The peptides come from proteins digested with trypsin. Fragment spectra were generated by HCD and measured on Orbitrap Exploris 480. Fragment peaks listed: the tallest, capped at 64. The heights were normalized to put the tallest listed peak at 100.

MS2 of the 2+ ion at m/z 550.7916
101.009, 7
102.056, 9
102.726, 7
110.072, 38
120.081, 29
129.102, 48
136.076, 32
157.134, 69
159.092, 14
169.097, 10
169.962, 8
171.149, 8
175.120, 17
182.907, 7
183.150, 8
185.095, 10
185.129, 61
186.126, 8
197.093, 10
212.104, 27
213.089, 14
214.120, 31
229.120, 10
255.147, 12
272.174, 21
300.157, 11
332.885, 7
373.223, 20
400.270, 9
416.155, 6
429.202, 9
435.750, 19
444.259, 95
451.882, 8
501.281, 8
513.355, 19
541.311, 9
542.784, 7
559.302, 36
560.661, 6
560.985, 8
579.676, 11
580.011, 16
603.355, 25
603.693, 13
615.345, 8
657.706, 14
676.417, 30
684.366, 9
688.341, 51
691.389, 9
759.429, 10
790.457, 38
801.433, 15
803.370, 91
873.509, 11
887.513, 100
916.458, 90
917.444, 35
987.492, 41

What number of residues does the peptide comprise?
Number of residues: 9.

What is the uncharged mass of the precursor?
Subtract 1.00728 from the m/z and multiply the result by 2: 1099.569 Da.

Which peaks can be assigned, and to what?
mz,ion
102.056,E immonium
157.134,a2
159.092,W immonium
175.120,y1
185.129,b2
255.147,y2-NH3
272.174,y2
300.157,int(ALD)
373.223,y3
429.202,int(ALDE)
559.302,y4
688.341,y5
803.370,y6
916.458,y7
987.492,y8

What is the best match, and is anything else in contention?
LALDEWTPR
ID confidence: almost certain, 99%

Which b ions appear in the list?
b2.

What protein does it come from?
ATP-dependent DNA helicase RecG (SAMN02745219_02875, A0A1M6KG89, Desulfofundulus thermosubterraneus), residues 168 to 176.

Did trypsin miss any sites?
There are none.

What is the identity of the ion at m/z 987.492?
That's y8 at m/z 987.492, in other words the last 8 residues (ALDEWTPR), charge 1+.